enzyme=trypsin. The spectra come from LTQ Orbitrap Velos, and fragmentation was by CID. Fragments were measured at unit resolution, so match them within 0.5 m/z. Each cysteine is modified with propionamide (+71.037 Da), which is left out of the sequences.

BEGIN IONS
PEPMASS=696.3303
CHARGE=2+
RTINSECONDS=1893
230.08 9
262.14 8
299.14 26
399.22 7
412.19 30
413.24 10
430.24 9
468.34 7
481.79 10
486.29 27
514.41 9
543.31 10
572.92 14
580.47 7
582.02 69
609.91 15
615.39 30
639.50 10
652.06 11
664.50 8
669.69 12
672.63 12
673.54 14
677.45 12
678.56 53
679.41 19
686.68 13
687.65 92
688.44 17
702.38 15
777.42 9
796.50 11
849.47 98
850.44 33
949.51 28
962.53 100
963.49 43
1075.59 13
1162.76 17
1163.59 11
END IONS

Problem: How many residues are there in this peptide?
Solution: Peptide length = 12 residues.

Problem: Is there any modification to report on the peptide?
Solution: No, none to report.

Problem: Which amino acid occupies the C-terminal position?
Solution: R, that is, arginine.

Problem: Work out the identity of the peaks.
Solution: 262.14 y2, 399.22 y3, 486.29 y4, 615.39 y5, 702.38 y6, 849.47 y7, 962.53 y8, 481.79 y8(2+), 1075.59 y9, 1162.76 y10, 582.02 y10(2+), 639.50 y11(2+), 230.08 b2, 430.24 b4, 543.31 b5, 777.42 b7, 468.34 y4-H2O, 572.92 y10-H2O(2+), 299.14 b3-H2O, 412.19 b4-H2O, 687.65 precursor-H2O(2+), 850.44 y7+i, 963.49 y8+i, 1163.59 y10+i

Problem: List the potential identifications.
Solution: NDSILFSESHSR (99%)